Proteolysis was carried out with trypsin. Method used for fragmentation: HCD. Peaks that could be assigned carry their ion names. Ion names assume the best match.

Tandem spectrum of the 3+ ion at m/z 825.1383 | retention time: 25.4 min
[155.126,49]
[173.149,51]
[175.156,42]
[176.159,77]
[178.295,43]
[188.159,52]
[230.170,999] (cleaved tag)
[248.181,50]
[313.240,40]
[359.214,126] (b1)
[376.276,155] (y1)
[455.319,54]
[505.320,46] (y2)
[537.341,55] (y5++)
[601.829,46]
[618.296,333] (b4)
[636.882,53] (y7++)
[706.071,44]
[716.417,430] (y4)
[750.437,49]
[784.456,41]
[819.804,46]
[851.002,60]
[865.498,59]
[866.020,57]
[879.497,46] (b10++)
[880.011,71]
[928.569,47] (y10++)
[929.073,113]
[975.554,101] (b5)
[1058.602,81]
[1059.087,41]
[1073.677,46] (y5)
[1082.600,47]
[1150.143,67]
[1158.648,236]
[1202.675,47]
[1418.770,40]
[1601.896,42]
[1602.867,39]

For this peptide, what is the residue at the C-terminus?
That is lysine (K).

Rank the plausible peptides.
(+229.16)-ESGDK(+229.16)PEAQK(+229.16)PNEK(+229.16)
Confidence in the match: 99%

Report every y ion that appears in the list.
y1, y2, y4, y5, y7 and y10.

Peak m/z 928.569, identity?
Peak at m/z 928.569, assigned y10++: the last 10 residues (KPEAQKPNEK), charge 2+.

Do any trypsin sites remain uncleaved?
No missed cleavages.

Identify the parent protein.
Hypoxia up-regulated protein 1 (Hyou1, Q9JKR6, Mus musculus), residues 656 to 669.